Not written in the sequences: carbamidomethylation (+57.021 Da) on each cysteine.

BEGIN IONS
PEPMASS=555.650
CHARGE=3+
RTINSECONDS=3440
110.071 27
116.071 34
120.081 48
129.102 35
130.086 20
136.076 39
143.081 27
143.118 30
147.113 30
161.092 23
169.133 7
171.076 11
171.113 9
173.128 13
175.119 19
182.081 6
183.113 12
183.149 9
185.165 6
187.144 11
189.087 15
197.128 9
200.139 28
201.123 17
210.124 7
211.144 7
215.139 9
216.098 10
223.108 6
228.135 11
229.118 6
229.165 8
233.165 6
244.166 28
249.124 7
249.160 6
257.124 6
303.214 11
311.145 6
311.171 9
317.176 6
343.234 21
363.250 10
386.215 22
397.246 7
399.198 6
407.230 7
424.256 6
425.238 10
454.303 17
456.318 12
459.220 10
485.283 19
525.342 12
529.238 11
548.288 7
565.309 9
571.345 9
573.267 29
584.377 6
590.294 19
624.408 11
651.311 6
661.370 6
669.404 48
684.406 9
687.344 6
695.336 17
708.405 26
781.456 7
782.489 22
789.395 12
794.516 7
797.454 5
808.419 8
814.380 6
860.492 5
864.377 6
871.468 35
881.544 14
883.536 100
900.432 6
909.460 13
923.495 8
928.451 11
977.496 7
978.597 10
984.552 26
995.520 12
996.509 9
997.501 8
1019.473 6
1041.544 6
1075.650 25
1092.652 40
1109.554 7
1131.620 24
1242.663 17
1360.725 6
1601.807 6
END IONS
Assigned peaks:
- 120.081: imm. F
- 129.102: y(1)-H2O
- 130.086: y(1)-NH3
- 147.113: y(1)
- 244.166: y(2)
- 454.303: y(4)
- 459.220: b(4)-NH3
- 525.342: y(5)
- 573.267: b(5)-NH3
- 590.294: b(5)
- 624.408: y(6)
- 687.344: b(6)
- 794.516: y(8)
- 881.544: y(9)
- 928.451: b(9)
- 978.597: y(10)
- 1041.544: b(10)
- 1075.650: y(11)
Top hit: KEFANPPSGLVAPLPK - 99%
Explained intensity: 23% | Bonds covered: 10 of 15

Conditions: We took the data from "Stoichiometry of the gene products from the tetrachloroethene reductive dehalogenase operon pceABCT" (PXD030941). Proteins were digested with trypsin. These spectra were measured on Orbitrap Exploris 480.